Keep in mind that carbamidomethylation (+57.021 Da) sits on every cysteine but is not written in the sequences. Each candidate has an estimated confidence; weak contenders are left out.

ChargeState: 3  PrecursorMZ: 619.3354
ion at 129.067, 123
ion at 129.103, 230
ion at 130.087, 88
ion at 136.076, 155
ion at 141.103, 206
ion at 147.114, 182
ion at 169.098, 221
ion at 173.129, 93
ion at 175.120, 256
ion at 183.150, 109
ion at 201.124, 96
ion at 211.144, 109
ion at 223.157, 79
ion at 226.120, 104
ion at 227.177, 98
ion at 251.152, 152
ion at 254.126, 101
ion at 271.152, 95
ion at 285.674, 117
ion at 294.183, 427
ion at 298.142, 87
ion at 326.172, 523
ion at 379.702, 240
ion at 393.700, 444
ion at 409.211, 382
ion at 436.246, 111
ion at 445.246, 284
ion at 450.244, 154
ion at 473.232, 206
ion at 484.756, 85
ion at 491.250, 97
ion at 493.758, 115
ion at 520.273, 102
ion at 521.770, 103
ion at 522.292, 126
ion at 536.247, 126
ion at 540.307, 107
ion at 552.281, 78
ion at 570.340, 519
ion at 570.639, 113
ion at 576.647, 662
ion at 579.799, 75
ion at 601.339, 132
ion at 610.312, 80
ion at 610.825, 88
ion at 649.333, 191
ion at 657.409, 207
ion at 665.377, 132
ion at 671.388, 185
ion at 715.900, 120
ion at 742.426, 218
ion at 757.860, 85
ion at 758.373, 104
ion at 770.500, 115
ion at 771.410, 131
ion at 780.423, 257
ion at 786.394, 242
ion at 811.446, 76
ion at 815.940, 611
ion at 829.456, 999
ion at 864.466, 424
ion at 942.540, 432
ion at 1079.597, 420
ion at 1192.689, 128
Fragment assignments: 129.067 (b2), 141.103 (internal AP-CO), 169.098 (internal AP), 173.129 (internal IS-CO), 175.120 (y1), 201.124 (internal IS), 223.157 (internal HL-CO), 226.120 (b3), 251.152 (internal HL), 285.674 (y5++), 298.142 (internal PAE), 536.247 (internal PAETH), 540.307 (y10++), 570.340 (y5), 576.647 (y16+++), 649.333 (internal PAETHL), 665.377 (y12++), 671.388 (y6), 715.900 (y13++), 742.426 (y7), 771.410 (y14-H2O++), 780.423 (y14++), 811.446 (y8-H2O), 815.940 (y15++), 829.456 (y8), 864.466 (y16++), 942.540 (y9), 1079.597 (y10), 1192.689 (y11)
Proposed peptide: GAPAETHLHISATPNALR
ID confidence: 0.99
Mods: none; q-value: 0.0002; Source protein: Sialoadhesin (SIGLEC1, F7CN95); Protein positions: 1577-1594; Species: Equus caballus; Residues whose order the peaks leave open: G1-A2, P14-L17

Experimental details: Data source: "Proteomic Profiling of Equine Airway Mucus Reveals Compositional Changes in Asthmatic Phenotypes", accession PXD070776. Taxonomy: Equus caballus. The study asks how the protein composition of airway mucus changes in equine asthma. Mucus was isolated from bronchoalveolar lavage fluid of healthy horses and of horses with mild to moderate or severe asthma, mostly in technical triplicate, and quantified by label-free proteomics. Conditions of this sample: material: airway mucus from bronchoalveolar lavage fluid; extract: Alcian Blue precipitated mucus pellet, FASP tryptic digest. The digesting enzyme was trypsin. The instrument was Q Exactive HF, and the fragmentation method was HCD.